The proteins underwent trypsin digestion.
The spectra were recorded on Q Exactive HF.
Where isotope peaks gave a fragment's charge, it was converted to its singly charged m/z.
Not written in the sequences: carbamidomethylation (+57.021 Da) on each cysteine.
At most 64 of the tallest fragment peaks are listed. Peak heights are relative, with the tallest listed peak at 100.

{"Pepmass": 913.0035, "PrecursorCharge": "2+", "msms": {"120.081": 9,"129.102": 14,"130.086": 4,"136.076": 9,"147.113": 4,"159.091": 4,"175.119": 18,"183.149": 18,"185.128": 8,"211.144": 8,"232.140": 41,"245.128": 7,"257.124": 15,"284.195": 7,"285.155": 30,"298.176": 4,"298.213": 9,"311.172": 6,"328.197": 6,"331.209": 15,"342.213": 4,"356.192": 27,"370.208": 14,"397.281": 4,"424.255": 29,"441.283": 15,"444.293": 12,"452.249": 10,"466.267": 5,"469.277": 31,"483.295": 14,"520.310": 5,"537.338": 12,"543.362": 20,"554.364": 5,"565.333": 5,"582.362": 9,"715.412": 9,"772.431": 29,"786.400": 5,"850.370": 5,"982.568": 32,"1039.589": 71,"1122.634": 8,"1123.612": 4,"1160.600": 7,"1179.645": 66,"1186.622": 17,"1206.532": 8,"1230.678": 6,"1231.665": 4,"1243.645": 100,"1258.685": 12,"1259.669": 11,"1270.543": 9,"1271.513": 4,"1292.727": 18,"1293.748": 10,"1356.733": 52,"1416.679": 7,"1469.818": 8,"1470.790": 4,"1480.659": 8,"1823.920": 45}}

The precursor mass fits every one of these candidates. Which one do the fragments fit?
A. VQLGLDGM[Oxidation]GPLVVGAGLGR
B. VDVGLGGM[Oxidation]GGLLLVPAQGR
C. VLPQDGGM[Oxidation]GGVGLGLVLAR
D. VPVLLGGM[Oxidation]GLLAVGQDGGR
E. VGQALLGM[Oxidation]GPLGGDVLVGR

Candidate E, VGQALLGM[Oxidation]GPLGGDVLVGR. The number of matched b and y ions is 2 for A, 2 for B, 1 for C, 3 for D and 17 for E.

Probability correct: 99%
Fragment matches:
129.10  a2
175.12  y1
183.15  PL-CO internal
185.13  AL internal
211.14  PL internal
232.14  y2
257.12  GQA internal
284.20  LLG internal
285.16  b3
298.21  ALL internal
328.20  a4
331.21  y3
356.19  b4
370.21  GQAL internal
441.28  a5
444.29  y4
452.25  b5-NH3
469.28  b5
543.36  y5
554.36  a6
565.33  b6-NH3
582.36  b6
715.41  y7
772.43  y8
982.57  y10
1039.59  y11
1122.63  y12-CH4SO
1179.65  y13-CH4SO
1186.62  y12
1243.65  y13
1292.73  y14-CH4SO
1356.73  y14
1469.82  y15